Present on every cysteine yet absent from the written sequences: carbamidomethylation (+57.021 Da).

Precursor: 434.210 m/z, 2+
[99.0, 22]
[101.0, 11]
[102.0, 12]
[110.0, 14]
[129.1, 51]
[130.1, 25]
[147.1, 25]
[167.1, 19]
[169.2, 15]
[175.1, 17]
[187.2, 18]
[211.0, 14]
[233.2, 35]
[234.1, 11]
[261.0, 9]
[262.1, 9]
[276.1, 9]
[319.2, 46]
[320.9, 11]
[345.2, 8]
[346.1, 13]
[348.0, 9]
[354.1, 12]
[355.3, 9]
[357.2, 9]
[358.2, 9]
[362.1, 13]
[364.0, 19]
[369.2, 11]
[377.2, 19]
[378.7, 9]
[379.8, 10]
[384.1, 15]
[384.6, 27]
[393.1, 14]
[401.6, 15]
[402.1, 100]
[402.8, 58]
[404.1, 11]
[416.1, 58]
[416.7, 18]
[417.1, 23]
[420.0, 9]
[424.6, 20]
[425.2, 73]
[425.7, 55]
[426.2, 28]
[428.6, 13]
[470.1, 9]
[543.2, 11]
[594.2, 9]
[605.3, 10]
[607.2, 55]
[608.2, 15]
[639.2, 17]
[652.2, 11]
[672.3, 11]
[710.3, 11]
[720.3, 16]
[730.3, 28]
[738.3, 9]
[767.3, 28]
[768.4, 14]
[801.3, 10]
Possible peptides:
#1 M(+15.99)ITETEK | 99%
Modifications: oxidation on M1
Formula: C35H62N8O15S
Theoretical neutral mass: 866.4055 Da
Intensity explained: 24%
Cleavages seen: 6 of 6
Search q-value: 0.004
Protein: FH1/FH2 domain-containing protein 1 (Fhod1, Q6P9Q4)
Location: 1046-1052
Taxon: Mus musculus
Precursor neutral mass: 866.405 Da
Marked peaks: y1-H2O at 129.1; y1 at 147.1; a2 at 233.2; b2 at 261.0; y2 at 276.1; b3 at 362.1; y3 at 377.2; precursor-H2O 2+ at 425.2; y5 at 607.2; y5 iso1 at 608.2; y6 at 720.3

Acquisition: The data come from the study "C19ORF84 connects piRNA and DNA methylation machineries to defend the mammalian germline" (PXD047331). Source species: Mus musculus. Proteolytic enzyme: trypsin. Instrument: Orbitrap Fusion Lumos (fragmentation by HCD). Fragment tolerance: 0.5 m/z.